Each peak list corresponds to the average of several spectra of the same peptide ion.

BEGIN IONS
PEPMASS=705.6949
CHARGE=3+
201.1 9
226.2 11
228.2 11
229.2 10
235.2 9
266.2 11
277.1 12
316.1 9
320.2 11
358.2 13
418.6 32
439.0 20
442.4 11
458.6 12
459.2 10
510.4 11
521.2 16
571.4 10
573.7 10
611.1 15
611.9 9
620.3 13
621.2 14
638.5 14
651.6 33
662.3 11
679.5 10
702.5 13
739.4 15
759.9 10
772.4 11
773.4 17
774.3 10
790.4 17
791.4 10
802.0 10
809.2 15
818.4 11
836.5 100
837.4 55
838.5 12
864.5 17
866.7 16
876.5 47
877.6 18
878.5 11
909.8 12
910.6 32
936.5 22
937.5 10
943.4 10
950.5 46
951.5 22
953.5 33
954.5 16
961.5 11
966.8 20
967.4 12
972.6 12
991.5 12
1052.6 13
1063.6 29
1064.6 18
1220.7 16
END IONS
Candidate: VGYINDQYVLNPTQDEL[+6.0201]K
P(correct): 99%
Backbone bonds with an ion: 11 of 17; Organism: Escherichia coli; Order taken from the database: V1-Y3, I4-D6, D15-E16, L17-K18
Annotated peaks:
ion	m/z
y2 +L[+6.0201]K	266.2
y4 +DE	510.4
y5 +Q	638.5
y6 +T	739.4
y7 +P	836.5
y7^2	418.6
y8 +N	950.5
y9 +L	1063.6
b3 +VGY	320.2
b6 +IND	662.3
b7 +Q	790.4
b8 +Y	953.5
b9 +V	1052.6
b7-H2O	772.4
b8-NH3	936.5
b7 iso1	791.4
y7 iso1	837.4
b8-NH3 iso1	937.5
y8 iso1	951.5
b8 iso1	954.5
y9 iso1	1064.6

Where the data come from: Source species: Escherichia coli. Note that fragmentation was by HCD. MS2 resolution: low (0.5 m/z tolerance).